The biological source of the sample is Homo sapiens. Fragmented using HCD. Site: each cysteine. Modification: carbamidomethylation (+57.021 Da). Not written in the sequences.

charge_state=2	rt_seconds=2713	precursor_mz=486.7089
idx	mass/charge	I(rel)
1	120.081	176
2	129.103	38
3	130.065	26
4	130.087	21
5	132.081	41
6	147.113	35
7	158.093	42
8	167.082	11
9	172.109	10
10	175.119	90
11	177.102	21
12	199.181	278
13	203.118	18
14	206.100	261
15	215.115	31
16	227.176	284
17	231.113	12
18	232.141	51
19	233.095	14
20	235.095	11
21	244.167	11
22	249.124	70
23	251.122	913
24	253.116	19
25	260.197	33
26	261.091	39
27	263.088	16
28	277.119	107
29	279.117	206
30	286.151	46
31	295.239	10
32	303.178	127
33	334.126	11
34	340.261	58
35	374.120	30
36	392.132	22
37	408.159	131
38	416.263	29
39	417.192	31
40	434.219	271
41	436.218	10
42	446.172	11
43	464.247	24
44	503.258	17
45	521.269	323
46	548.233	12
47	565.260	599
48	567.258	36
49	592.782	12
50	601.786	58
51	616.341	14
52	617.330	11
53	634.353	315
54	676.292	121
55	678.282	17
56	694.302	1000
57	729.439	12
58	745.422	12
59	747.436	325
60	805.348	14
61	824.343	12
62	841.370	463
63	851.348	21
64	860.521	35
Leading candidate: MFEMMAGR
How sure: 0.99
Calculated mass: 971.4027 Da | Precursor error: +0.5 ppm | Share of listed intensity explained: 65% | Stretches of unproven order: none
Assigned peaks: 120.081: imm. F | 158.093: y(1)-NH3+ | 175.119: y(1)+ | 215.115: y(2)-NH3+ | 232.141: y(2)+ | 233.095: int. EM-CO | 235.095: int. MM-CO | 249.124: int. FE-CO | 251.122: a(2)+ | 261.091: int. EM | 263.088: int. MM | 277.119: int. FE | 279.117: b(2)+ | 286.151: y(3)-NH3+ | 303.178: y(3)+ | 334.126: int. MMA | 374.120: int. EMM-H2O | 392.132: int. EMM | 408.159: b(3)+ | 417.192: y(4)-NH3+ | 434.219: y(4)+ | 548.233: y(5)-NH3+ | 565.260: y(5)+ | 676.292: y(6)-H2O+ | 694.302: y(6)+ | 824.343: y(7)-NH3+ | 841.370: y(7)+